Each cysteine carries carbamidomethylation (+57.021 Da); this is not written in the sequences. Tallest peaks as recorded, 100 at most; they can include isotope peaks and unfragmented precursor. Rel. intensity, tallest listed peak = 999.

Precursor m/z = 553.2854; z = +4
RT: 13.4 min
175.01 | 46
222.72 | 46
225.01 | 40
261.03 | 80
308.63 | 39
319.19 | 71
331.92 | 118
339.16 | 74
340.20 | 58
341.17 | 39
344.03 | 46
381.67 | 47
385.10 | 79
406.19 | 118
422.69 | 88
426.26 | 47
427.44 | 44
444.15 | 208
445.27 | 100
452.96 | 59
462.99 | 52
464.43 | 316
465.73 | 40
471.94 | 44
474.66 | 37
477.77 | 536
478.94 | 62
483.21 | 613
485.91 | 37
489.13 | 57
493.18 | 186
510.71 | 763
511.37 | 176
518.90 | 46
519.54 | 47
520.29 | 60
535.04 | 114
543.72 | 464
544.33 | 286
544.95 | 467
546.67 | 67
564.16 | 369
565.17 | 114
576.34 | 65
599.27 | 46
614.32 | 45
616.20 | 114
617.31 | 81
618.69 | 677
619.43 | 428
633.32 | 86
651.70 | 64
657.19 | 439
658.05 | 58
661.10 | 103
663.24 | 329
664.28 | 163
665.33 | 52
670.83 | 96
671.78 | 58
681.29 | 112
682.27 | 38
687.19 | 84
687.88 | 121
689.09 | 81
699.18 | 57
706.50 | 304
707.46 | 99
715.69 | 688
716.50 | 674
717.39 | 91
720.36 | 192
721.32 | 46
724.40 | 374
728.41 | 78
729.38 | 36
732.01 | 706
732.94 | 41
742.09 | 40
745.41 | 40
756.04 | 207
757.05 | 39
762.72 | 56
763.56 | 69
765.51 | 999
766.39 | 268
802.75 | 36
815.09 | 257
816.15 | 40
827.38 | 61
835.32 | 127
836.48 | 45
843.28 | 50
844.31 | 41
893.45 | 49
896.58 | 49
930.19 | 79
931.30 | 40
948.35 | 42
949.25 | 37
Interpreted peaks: y12^2 at 715.69; y12^3 at 477.77; y13^2 at 765.51; y13^3 at 510.71; y14^2 at 815.09; y14^3 at 543.72; y16^3 at 618.69; y17^3 at 657.19; b6 at 681.29; b9^2 at 483.21; b11^2 at 616.20; y6 or y11^2 at 687.19; b6+i at 682.27
Peptide candidates:
1. QLDPQVVGQEHYEVADRVK | 95%
Chemical formula: C96H152N28O32
Share of listed intensity explained: 37%
Bonds covered: 7 of 18
Observed mass: 2209.112 Da

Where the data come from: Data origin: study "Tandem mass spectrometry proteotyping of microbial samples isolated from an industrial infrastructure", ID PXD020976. Microbial isolates from water of two industrial radionuclide storage pools were cultured and identified by tandem mass spectrometry proteotyping (phylopeptidomics). Each isolate proteome was analysed to determine its taxonomy, with no experimental comparison between conditions. The protein sample was treated with trypsin for digestion. Instrument of acquisition: LTQ Orbitrap. Fragment masses are of low resolution, good to about 0.5 m/z.